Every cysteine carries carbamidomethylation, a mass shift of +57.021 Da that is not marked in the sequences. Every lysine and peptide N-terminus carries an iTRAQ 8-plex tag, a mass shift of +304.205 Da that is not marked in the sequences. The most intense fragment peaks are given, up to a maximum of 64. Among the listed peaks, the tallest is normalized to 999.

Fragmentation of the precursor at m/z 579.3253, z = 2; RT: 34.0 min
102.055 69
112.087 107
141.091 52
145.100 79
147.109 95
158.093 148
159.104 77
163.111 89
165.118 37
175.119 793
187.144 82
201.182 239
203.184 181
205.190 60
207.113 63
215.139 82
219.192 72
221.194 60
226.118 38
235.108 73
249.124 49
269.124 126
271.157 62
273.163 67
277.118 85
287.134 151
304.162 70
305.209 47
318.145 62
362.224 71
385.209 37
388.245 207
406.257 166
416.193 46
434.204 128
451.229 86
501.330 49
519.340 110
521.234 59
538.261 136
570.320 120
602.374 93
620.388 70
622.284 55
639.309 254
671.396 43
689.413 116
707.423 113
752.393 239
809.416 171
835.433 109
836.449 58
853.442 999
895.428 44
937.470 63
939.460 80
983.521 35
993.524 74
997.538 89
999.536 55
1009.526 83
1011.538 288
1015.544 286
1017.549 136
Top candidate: TLTSFER
P(correct): 99%
Mods: only the fixed ones | Chemical formula: C44[13C]7H84N13[15N]O16 | Error: -3.0 ppm | Backbone bonds with an ion: 6 of 6 | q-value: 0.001 | Precursor neutral mass: 1156.636 Da
Interpreted peaks:
102.055 69 immonium E
112.087 107 immonium R-17
141.091 52 ?
145.100 79 ?
147.109 95 ?
158.093 148 y1-17
159.104 77 ?
163.111 89 ?
165.118 37 ?
175.119 793 y1
187.144 82 ?
201.182 239 ?
203.184 181 ?
205.190 60 ?
207.113 63 ?
215.139 82 ?
219.192 72 ?
221.194 60 ?
226.118 38 ?
235.108 73 ?
249.124 49 ?
269.124 126 ?
271.157 62 ?
273.163 67 ?
277.118 85 ?
287.134 151 y2-17
304.162 70 y2
305.209 47 ?
318.145 62 ?
362.224 71 ?
385.209 37 ?
388.245 207 ?
406.257 166 b1
416.193 46 ?
434.204 128 y3-17
451.229 86 y3
501.330 49 b2-18
519.340 110 b2
521.234 59 y4-17
538.261 136 y4
570.320 120 precursor-18^2
602.374 93 b3-18
620.388 70 b3
622.284 55 y5-17
639.309 254 y5
671.396 43 ?
689.413 116 b4-18
707.423 113 b4
752.393 239 y6
809.416 171 ?
835.433 109 ?
836.449 58 ?
853.442 999 ?
895.428 44 ?
937.470 63 ?
939.460 80 ?
983.521 35 b6
993.524 74 ?
997.538 89 ?
999.536 55 ?
1009.526 83 ?
1011.538 288 ?
1015.544 286 ?
1017.549 136 ?

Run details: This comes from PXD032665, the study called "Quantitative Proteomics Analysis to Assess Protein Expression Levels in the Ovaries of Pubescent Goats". The sample was taken from Capra hircus. Sample details: strain: Anhui white goat; material: ovary; itraq mix: prepubertal and pubertal ovaries. Digest: trypsin. The instrument in this experiment was Q Exactive HF.